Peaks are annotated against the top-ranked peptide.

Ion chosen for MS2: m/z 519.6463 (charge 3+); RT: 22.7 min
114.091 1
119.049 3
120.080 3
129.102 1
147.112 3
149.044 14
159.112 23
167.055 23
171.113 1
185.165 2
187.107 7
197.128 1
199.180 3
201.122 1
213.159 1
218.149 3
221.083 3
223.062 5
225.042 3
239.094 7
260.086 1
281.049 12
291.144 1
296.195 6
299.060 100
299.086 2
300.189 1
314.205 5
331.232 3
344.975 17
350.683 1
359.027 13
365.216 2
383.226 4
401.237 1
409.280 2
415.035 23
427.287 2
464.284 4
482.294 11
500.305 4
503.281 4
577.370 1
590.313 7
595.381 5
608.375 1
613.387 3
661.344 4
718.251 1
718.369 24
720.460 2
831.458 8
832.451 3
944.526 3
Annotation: 147.112 -> y1 | 218.149 -> y2 | 331.232 -> y3 | 503.281 -> y5 | 590.313 -> y6 | 661.344 -> y7 | 718.369 -> y8 | 831.458 -> y9 | 944.526 -> y10 | 187.107 -> b2 | 300.189 -> b3 | 401.237 -> b4 | 500.305 -> b5 | 613.387 -> b6 | 129.102 -> y1-H2O | 201.122 -> y2-NH3 | 314.205 -> y3-NH3 | 350.683 -> y8-H2O^2 | 383.226 -> b4-H2O | 482.294 -> b5-H2O | 595.381 -> b6-H2O | 159.112 -> a2 | 260.086 -> int(SGD) | 427.287 -> int(LTVI)
Matches:
1) SVLTVIILGASGDLAK [firm, 99%]
Theoretical neutral mass: 1555.9185 Da; Precursor mass error: -0.9 ppm; Intensity explained: 34%; Cleavages seen: 13 of 15; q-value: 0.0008; Protein match: Glucose-6-phosphate 1-dehydrogenase (g6pd-1, Q557D2); Position in protein: 9-24; Taxon: Dictyostelium discoideum; Stretches of unproven order: S1-V2, G12-D13

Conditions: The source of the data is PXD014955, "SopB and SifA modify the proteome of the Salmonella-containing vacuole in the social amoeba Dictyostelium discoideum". Organisms in this study: Dictyostelium discoideum and Salmonella enterica subsp. enterica serovar Typhimurium str. 14028S. Cleaved with trypsin. The spectra come from Q Exactive, and fragmentation was by HCD.